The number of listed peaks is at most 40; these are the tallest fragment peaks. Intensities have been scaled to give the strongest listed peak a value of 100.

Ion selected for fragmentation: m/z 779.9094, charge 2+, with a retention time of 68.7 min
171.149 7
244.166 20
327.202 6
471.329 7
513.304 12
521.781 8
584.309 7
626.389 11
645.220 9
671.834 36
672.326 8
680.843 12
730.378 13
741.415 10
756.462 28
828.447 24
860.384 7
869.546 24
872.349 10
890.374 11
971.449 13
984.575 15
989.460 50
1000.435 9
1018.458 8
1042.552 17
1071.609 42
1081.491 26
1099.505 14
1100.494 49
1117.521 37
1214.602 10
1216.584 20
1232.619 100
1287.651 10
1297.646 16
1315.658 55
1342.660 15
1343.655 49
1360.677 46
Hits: none found
Precursor neutral mass: 1557.804 Da

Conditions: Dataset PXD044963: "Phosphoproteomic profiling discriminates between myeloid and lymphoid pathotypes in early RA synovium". Sample: Homo sapiens. Recorded for this sample: material: synovial tissue biopsy; clinical group: rheumatoid arthritis, myeloid pathotype; treatment: none (treatment-naive); extract: total proteome. Digestion was done with trypsin. Which instrument? Q Exactive.